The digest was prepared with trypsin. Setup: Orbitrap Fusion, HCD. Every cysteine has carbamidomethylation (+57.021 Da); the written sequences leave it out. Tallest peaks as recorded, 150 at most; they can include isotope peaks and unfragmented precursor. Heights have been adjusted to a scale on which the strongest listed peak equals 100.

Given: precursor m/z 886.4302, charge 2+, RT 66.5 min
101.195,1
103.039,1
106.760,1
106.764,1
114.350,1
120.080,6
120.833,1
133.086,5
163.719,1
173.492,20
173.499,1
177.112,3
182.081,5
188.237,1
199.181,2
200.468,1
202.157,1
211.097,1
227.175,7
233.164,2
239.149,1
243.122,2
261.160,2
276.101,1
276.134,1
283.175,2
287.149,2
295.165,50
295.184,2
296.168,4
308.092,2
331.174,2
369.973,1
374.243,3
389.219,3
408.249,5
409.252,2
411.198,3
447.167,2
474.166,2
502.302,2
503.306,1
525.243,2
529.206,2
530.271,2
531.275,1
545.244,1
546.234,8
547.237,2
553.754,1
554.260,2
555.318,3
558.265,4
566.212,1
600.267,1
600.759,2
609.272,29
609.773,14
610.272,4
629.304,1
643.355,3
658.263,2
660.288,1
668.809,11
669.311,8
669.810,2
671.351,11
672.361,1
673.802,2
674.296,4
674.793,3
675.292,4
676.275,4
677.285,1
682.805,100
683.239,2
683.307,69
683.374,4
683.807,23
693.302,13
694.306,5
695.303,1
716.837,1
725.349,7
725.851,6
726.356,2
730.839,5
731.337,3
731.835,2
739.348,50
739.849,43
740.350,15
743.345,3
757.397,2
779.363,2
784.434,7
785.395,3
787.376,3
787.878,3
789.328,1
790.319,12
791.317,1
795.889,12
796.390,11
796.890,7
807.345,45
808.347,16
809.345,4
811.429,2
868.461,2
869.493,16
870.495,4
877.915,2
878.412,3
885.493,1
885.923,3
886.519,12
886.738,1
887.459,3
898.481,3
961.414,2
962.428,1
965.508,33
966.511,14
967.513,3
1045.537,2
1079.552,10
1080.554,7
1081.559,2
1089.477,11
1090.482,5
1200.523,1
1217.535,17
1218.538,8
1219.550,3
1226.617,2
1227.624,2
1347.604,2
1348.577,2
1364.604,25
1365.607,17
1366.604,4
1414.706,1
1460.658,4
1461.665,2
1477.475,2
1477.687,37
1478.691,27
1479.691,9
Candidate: M[+15.9949]GAGNVFNPGQQFILY (prob. 99%)
Modifications: oxidation on M1; Elemental formula: C81H118N20O23S; Precursor error: +3.3 ppm; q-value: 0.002; Precursor neutral mass: 1770.846 Da
Ion assignments: imm. F (120.080); y1 (182.081); int. IL-CO (199.181); int. IL (227.175); int. FI-CO (233.164); int. FI (261.160); b3 (276.101); int. QF (276.134); y2 (295.165); y2 13C (296.168); int. FIL (374.243); int. QFI (389.219); y3 (408.249); y3 13C (409.252); int. PGQQ (411.198); b5 (447.167); int. QFIL (502.302); b6-NH3 (529.206); b6 (546.234); b6 13C (547.237); y4 (555.318); int. PGQQF (558.265); b7-CH4SO (629.304); int. PGQQFI (671.351); b7-H2O (675.292); b7-NH3 (676.275); y5 (683.374); b7 (693.302); b7 13C (694.306); b8-CH4SO (743.345); b8-H2O (789.328); b8-NH3 (790.319); b8-NH3 13C (791.317); b8 (807.345); b8 13C (808.347); b8 13C2 (809.345); y6 (811.429); y7 (868.461); parent-NH3(2+) (877.915); parent-NH3(2+) 13C (878.412); b10 (961.414); y8 (965.508); y8 13C (966.511); y8 13C2 (967.513); y9 (1079.552); y9 13C (1080.554); y9 13C2 (1081.559); b11 (1089.477); b11 13C (1090.482); b12 (1217.535); b12 13C (1218.538); b12 13C2 (1219.550); y10 (1226.617); y10 13C (1227.624); b13 (1364.604); b13 13C (1365.607); b13 13C2 (1366.604); b14-NH3 (1460.658); b14-NH3 13C (1461.665); b14 (1477.687); b14 13C (1478.691); b14 13C2 (1479.691)